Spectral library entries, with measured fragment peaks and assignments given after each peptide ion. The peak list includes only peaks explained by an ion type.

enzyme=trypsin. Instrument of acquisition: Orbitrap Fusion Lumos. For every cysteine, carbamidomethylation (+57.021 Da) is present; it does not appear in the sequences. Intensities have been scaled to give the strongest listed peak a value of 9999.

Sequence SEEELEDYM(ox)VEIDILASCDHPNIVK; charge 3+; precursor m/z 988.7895
```text
102.055: 1518 imm. E
189.087: 7684 a(2)
217.082: 9999 b(2)
246.182: 2505 y(2)
325.188: 1607 internal-PNI
328.112: 1524 b(3)-H2O
346.125: 5711 b(3)
358.161: 2135 internal-LED
376.151: 1652 internal-M(ox)VE
408.137: 1457 internal-EDY
426.133: 2432 internal-DYM(ox)
457.159: 1670 b(4)-H2O
475.166: 3296 b(4)
525.202: 1772 internal-DYM(ox)V
555.174: 1396 internal-EDYM(ox)
570.365: 4882 y(5)
588.248: 1265 b(5)
707.414: 3114 y(6)
982.474: 1690 y(8)
1069.504: 5501 y(9)
1140.545: 9269 y(10)
1253.638: 7488 y(11)
1366.691: 1781 y(12)
1464.708: 1515 y(13)-NH3
1481.741: 4019 y(13)
1594.805: 1360 y(14)
```
Estimated probability: 0.99

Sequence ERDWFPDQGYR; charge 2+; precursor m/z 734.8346
```text
136.075: 2095 imm. Y
158.092: 733 y(1)-NH3
159.091: 642 imm. W
175.119: 2330 y(1)
213.087: 319 internal-PD
269.124: 1259 b(2)-NH3
286.149: 1040 b(2)
321.154: 480 y(2)-NH3
341.145: 418 internal-PDQ
378.177: 315 y(3)-NH3
384.150: 1204 b(3)-NH3
395.203: 454 y(3)
401.177: 2867 b(3)
505.253: 573 y(4)-H2O
506.238: 988 y(4)-NH3
523.262: 9999 y(4)
559.264: 338 a(4)
570.230: 451 b(4)-NH3
587.256: 542 b(4)
638.291: 429 y(5)
661.796: 379 y(10)-NH3++
718.314: 603 y(6)-NH3
882.409: 1948 y(7)
928.397: 645 b(7)-H2O
946.402: 7706 b(7)
1068.489: 2683 y(8)
1131.477: 533 b(9)
1165.498: 554 y(9)-H2O
1183.508: 1292 y(9)
1266.544: 840 a(10)
1294.551: 431 b(10)
1339.616: 3716 y(10)
```
Estimated probability: 0.99

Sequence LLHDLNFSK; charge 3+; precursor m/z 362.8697
```text
110.071: 9452 imm. H
120.081: 8578 imm. F
129.102: 6982 y(1)-H2O
130.086: 4506 y(1)-NH3
147.113: 6406 y(1)
199.180: 1269 a(2)
201.124: 1438 internal-DL-CO
216.134: 1919 y(2)-H2O
217.118: 552 y(2)-NH3
223.155: 2304 internal-LH-CO
227.176: 441 b(2)
229.117: 592 internal-DL
234.145: 7104 y(2)
240.134: 1242 b(4)++
251.150: 6508 internal-LH
253.093: 9999 internal-HD
343.162: 1124 internal-DLN
366.176: 6249 internal-LHD
381.213: 4907 y(3)
451.266: 763 a(4)
461.251: 496 b(4)-H2O
462.237: 504 b(8)-NH3++
478.228: 928 y(4)-NH3
478.745: 565 y(8)-NH3++
479.263: 4511 b(4)
495.255: 1135 y(4)
564.348: 1894 a(5)
591.314: 717 y(5)-NH3
592.340: 884 b(5)
608.340: 823 y(5)
706.340: 3286 y(6)-NH3
723.366: 4260 y(6)
843.398: 5161 y(7)-NH3
860.425: 5727 y(7)
```
Estimated probability: 0.99